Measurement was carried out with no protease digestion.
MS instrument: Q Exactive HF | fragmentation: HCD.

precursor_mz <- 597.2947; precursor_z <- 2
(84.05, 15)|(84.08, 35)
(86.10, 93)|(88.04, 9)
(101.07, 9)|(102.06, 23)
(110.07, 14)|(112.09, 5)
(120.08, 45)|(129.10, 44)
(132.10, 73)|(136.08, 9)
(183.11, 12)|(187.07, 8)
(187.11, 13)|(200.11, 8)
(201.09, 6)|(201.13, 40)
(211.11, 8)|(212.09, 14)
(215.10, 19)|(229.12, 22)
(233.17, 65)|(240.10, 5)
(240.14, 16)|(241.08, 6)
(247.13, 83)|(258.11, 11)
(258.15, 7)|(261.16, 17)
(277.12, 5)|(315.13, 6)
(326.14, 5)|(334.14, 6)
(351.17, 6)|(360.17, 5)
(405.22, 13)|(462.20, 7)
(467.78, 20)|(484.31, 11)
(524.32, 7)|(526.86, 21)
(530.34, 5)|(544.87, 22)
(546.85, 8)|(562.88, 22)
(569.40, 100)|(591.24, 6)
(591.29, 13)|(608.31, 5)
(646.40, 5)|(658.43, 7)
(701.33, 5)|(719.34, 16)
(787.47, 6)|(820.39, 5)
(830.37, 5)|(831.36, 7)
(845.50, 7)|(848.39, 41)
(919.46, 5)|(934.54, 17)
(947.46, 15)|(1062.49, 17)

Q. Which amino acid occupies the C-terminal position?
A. Leucine or isoleucine, L/I.

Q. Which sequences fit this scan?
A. {"KEFGEQEVDL": 0.99}

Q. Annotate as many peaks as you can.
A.
132.10	y1
247.13	y2
258.15	b2
405.22	b3
719.34	b6
360.17	b6(2+)
848.39	b7
947.46	b8
1062.49	b9
229.12	y2-H2O
240.14	b2-H2O
701.33	b6-H2O
351.17	b6-H2O(2+)
830.37	b7-H2O
831.36	b7-NH3
820.39	a7
919.46	a8
187.07	int. GE
187.11	int. VD-CO
215.10	int. VD
240.10	int. EQ-H2O
258.11	int. EQ
277.12	int. EF
315.13	int. GEQ
334.14	int. EFG
462.20	int. FGEQ
84.05	immonium E-H2O
84.08	immonium K-NH3
86.10	immonium L/I
88.04	immonium D
101.07	immonium Q
102.06	immonium E
120.08	immonium F

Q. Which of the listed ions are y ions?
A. y1 and y2.